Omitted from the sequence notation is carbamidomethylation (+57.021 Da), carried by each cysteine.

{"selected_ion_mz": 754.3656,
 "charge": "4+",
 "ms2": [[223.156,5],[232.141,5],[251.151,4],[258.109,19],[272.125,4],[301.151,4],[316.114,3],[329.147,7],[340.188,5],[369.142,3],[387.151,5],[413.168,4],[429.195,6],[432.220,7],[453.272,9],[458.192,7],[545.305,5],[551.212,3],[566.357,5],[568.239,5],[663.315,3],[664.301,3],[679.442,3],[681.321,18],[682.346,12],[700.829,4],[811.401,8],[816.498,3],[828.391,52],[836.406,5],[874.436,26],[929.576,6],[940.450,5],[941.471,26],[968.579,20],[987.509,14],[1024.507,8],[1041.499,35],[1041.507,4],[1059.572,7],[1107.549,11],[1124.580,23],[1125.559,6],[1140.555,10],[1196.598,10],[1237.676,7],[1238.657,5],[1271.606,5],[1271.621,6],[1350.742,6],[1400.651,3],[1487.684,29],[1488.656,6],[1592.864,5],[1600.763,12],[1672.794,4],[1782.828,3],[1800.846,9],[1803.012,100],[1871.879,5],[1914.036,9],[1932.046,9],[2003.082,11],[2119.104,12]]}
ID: HISDDIFLTTAEAISEMVTEEHLAEGR (confident, 99%)
PTMs: none
Chemical formula: C129H204N34O47S
Share of listed intensity explained: 44%
Cleavages seen: 18 of 26
Protein: Malic enzyme (me3, A4QPA0)
Position in protein: 506-532
Species: Danio rerio
Observed mass: 3013.433 Da
Fragment matches: 232.141 y2 +GR, 432.220 y4 +AE, 545.305 y5 +L, 811.401 y7 +EH, 940.450 y8 +E, 1041.499 y9 +T, 1271.606 y11 +MV, 1400.651 y12 +E, 700.829 y12^2, 1487.684 y13 +S, 1600.763 y14 +I, 836.406 y15^2 +A, 1800.846 y16 +E, 1871.879 y17 +A, 251.151 b2 +HI, 568.239 b5 +SDD, 681.321 b6 +I, 828.391 b7 +F, 941.471 b8 +L, 1782.828 y16-H2O, 663.315 b6-H2O, 1024.507 b9-H2O, 1125.559 b10-H2O, 1196.598 b11-H2O, 223.156 a2, 258.109 internal AEG, 272.125 internal AEA

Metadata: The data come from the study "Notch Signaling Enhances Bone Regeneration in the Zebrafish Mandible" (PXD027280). The material is from Danio rerio. The sample: material: regenerating mandible tissue. Proteins were cut into peptides with trypsin. Spectra were acquired on Q Exactive HF. Where isotope peaks gave a fragment's charge, it was converted to its singly charged m/z.